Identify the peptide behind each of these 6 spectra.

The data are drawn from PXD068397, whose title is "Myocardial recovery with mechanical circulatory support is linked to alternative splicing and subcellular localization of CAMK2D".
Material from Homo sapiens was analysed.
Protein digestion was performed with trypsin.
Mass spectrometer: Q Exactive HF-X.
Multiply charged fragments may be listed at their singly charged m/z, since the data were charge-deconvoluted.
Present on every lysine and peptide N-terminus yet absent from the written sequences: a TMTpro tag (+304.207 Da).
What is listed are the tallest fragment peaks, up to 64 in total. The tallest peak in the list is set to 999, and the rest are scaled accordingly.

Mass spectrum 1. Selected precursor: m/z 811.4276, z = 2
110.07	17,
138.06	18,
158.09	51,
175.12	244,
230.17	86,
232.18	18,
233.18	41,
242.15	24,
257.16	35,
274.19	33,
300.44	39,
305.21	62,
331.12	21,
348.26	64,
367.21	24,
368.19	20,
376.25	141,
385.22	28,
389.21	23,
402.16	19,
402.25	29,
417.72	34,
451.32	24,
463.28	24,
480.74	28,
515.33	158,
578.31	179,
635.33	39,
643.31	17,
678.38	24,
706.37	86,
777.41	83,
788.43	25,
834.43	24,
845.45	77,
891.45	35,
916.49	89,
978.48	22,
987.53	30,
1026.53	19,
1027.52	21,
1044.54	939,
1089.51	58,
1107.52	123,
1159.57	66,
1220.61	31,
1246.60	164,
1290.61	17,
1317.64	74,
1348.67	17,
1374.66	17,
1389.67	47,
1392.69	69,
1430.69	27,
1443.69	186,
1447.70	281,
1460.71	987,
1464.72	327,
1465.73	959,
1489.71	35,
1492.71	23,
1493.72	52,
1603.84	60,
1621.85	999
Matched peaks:
  175.12 y1
  274.19 y2
  402.25 y3
  515.33 y4
  788.43 y7
  845.45 y8
  916.49 y9
  987.53 y10
  1044.54 y11
  1159.57 y12
  1246.60 y13
  376.25 b1
  463.28 b2
  578.31 b3
  635.33 b4
  706.37 b5
  777.41 b6
  834.43 b7
  891.45 b8
  978.48 b9
  1107.52 b10
  1220.61 b11
  1348.67 b12
  158.09 y1-17
  257.16 y2-17
  385.22 y3-17
  1026.53 y11-18
  1027.52 y11-17
  1089.51 b10-18
  348.26 a1
  678.38 a5
  1621.85 parent
  331.12 internal SDGA
  305.21 tag ion
Possible identities:
  ASDGAAGGSEIQVR (0.99)
Matched intensity: 53%; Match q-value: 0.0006; Protein: Enoyl-CoA hydratase domain-containing protein 2, mitochondrial (ECHDC2, Q86YB7); Species: Homo sapiens

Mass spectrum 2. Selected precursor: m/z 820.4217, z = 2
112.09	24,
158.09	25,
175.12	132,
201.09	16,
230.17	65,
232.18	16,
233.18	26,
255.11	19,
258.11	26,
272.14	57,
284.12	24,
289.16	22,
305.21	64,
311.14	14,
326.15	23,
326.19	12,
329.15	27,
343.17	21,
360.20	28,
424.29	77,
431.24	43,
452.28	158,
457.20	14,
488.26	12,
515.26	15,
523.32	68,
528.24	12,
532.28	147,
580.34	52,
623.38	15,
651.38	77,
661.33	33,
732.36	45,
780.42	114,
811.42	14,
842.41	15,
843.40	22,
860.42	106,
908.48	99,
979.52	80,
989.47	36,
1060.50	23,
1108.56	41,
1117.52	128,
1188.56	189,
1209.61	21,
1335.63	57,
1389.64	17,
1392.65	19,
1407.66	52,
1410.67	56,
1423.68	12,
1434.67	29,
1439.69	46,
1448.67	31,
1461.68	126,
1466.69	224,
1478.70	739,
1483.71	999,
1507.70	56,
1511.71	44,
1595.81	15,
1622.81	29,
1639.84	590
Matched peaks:
  175.12 y1
  289.16 y2
  360.20 y3
  431.24 y4
  532.28 y5
  661.33 y6
  732.36 y7
  860.42 y8
  989.47 y9
  1060.50 y10
  1117.52 y11
  1188.56 y12
  452.28 b1
  523.32 b2
  580.34 b3
  651.38 b4
  780.42 b5
  908.48 b6
  979.52 b7
  1108.56 b8
  1209.61 b9
  158.09 y1-17
  272.14 y2-17
  343.17 y3-17
  515.26 y5-17
  842.41 y8-18
  843.40 y8-17
  424.29 a1
  623.38 a4
  811.42 parent-18(2+)
  1639.84 parent
  258.11 internal GAE
  311.14 internal AEQ-18
  329.15 internal AEQ
  112.09 imm(R-17)
  305.21 tag ion
Possible identities:
  FAGAEQAETAANR (0.99)
Matched intensity: 49%; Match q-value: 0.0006

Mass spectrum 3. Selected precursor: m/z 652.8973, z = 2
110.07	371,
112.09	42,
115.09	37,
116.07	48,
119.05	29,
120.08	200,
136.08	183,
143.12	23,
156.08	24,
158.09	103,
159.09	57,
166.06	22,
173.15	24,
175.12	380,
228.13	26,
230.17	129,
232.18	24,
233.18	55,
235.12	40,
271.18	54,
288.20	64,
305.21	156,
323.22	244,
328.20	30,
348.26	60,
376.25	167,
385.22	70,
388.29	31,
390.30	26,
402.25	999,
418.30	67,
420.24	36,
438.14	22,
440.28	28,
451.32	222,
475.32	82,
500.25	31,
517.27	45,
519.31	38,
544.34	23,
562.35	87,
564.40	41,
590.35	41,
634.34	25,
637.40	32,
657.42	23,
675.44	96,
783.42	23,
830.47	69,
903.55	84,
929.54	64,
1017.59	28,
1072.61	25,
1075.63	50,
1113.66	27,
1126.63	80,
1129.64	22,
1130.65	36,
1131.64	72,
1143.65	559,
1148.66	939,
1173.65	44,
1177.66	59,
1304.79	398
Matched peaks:
  175.12 y1
  288.20 y2
  402.25 y4
  517.27 y5
  830.47 y8
  929.54 y9
  376.25 b1
  475.32 b2
  562.35 b3
  675.44 b4
  903.55 b6
  1017.59 b8
  158.09 y1-17
  271.18 y2-17
  328.20 y3-17
  385.22 y4-17
  500.25 y5-17
  544.34 b3-18
  657.42 b4-18
  348.26 a1
  1304.79 parent
  228.13 internal GGL
  112.09 imm(R-17)
  305.21 tag ion
Possible identities:
  AVSLLDGGLR (0.99)
Matched intensity: 44%; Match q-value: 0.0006; Protein: 3-mercaptopyruvate sulfurtransferase (MPST, P25325); Species: Homo sapiens

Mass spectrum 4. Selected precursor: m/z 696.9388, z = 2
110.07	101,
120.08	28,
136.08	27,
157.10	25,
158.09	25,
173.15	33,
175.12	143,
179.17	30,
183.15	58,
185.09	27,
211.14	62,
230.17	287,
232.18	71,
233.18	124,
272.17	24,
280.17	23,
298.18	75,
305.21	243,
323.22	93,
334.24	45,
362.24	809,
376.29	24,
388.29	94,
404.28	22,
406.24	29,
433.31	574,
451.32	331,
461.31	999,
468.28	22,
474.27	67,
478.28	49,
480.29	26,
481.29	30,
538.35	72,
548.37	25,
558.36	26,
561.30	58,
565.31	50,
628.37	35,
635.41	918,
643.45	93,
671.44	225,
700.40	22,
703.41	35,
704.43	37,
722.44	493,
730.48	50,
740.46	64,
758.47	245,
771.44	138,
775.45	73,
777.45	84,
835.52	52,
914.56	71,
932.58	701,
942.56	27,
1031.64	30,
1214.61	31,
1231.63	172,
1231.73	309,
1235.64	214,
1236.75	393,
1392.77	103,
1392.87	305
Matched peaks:
  451.32 y1
  538.35 y2
  635.41 y3
  722.44 y4
  835.52 y5
  932.58 y6
  1031.64 y7
  362.24 b1
  461.31 b2
  558.36 b3
  671.44 b4
  758.47 b5
  942.56 b7
  704.43 y4-18
  914.56 y6-18
  740.46 b5-18
  334.24 a1
  433.31 a2
  643.45 a4
  730.48 a5
  1392.87 parent
  157.10 internal SP-28
  183.15 internal PL-28
  185.09 internal SP
  211.14 internal PL
  280.17 internal PLS-18
  298.18 internal PLS
  305.21 tag ion
Possible identities:
  GVPLSPSK (0.99)
Matched intensity: 68%; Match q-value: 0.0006; Protein: Myomesin-1 (MYOM1, P52179); Species: Homo sapiens

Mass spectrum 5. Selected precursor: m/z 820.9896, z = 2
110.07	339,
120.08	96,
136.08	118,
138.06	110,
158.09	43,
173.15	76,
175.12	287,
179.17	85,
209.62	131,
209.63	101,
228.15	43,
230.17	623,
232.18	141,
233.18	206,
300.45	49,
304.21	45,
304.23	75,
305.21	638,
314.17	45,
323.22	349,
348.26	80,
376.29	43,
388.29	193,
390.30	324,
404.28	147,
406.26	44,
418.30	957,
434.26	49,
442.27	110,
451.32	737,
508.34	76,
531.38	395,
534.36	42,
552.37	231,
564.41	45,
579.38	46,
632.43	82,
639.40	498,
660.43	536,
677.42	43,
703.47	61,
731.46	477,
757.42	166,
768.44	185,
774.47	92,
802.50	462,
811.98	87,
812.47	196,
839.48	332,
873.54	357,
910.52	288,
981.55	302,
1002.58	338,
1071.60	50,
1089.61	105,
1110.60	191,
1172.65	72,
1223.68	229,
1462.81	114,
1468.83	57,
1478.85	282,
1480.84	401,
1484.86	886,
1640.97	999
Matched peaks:
  451.32 y1
  552.37 y2
  639.40 y3
  768.44 y4
  839.48 y5
  910.52 y6
  981.55 y7
  1110.60 y8
  1223.68 y9
  418.30 b1
  531.38 b2
  660.43 b3
  731.46 b4
  802.50 b5
  873.54 b6
  1002.58 b7
  1089.61 b8
  534.36 y2-18
  1071.60 b8-18
  1172.65 b9-18
  390.30 a1
  632.43 a3
  703.47 a4
  811.98 parent-18(2+)
  812.47 parent-17(2+)
  1640.97 parent
  314.17 internal LEA
  305.21 tag ion
Possible identities:
  LLEAAAQ[Deamidated]STK (0.99)
Matched intensity: 61%; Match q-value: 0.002; Protein: Plectin (PLEC, Q15149); Species: Homo sapiens

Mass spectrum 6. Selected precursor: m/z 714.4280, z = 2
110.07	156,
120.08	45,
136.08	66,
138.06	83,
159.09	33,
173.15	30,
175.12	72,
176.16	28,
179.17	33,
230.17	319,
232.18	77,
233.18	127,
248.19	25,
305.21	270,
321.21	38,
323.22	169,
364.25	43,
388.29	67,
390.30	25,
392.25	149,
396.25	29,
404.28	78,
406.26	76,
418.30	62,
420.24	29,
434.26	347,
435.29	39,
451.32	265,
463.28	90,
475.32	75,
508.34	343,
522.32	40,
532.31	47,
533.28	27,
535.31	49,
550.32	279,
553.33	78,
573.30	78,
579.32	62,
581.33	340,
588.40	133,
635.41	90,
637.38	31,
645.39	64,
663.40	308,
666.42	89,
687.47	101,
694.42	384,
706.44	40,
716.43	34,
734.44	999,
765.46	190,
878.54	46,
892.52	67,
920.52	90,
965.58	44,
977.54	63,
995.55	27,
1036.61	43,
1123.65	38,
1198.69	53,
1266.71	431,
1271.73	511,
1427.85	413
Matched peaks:
  451.32 y1
  508.34 y2
  694.42 y3
  765.46 y4
  878.54 y5
  965.58 y6
  1036.61 y7
  392.25 b1
  463.28 b2
  550.32 b3
  663.40 b4
  734.44 b5
  920.52 b6
  977.54 b7
  532.31 b3-18
  645.39 b4-18
  716.43 b5-18
  364.25 a1
  435.29 a2
  522.32 a3
  635.41 a4
  706.44 a5
  892.52 a6
  1427.85 parent
  159.09 imm(W)
  305.21 tag ion
Possible identities:
  SASLAWGK (0.99)
Matched intensity: 52%; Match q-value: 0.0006; Protein: Titin (TTN, Q8WZ42); Species: Homo sapiens